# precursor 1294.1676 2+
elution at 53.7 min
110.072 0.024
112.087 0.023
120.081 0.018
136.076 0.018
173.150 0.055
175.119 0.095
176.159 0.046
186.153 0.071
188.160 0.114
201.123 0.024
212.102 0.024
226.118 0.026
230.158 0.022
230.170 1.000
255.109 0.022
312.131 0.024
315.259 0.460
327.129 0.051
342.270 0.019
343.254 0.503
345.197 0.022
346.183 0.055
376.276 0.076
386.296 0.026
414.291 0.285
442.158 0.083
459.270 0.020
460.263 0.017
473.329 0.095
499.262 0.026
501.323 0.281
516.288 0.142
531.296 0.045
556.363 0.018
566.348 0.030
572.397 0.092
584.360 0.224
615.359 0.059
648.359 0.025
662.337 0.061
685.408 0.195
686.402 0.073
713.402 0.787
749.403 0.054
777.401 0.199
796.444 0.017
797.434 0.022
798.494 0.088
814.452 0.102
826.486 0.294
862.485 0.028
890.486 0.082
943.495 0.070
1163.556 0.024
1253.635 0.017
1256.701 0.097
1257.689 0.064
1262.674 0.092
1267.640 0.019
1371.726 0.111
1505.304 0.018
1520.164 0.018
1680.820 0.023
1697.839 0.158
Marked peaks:
175.119	y1
346.183	y3
459.270	y4
516.288	y5
615.359	y6
814.452	y8
943.495	y9
1256.701	y12
1371.726	y13
1697.839	y16
343.254	b1
414.291	b2
501.323	b3
648.359	b4
777.401	b5
890.486	b6
499.262	y5-NH3
1680.820	y16-NH3
584.360	b4-CH4SO
713.402	b5-CH4SO
826.486	b6-CH4SO
1267.640	b10-CH4SO
315.259	a1
386.296	a2
473.329	a3
749.403	a5
862.485	a6
201.123	internal TV
212.102	internal PN
327.129	internal PND
442.158	internal PNDD
112.087	immonium R-NH3
230.170	tag ion
What it could be:
* (+229.16)-IASM(+15.99)EIPNDDITVEQAVGLGNR: 0.99
Molecular formula: C106[13C]4H184N29[15N]O39S | Error: +1.7 ppm | Explained intensity: 79% | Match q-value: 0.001 | Protein match: Leukemia inhibitory factor receptor (Lifr, P42703) | Protein's organism: Mus musculus | Measured neutral mass: 2586.321 Da | Stretches of unproven order: P7-D9, I11-V13, Q15-A16, G20-N21

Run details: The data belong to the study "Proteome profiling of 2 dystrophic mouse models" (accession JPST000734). Taxon: Mus musculus. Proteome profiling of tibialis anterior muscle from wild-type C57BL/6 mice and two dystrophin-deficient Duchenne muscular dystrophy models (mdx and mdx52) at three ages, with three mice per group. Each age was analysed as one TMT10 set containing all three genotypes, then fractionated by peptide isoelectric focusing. Recorded for this sample: strain: C57BL/6 background; material: tibialis anterior muscle; health: mixed: healthy and Duchenne muscular dystrophy models; time: 16 weeks of age; multiplexed genotypes: wild type, mdx, mdx52 (3 mice each); fraction: IEF fraction 12. Enzyme: trypsin. MS instrument: Q Exactive | fragmentation: HCD.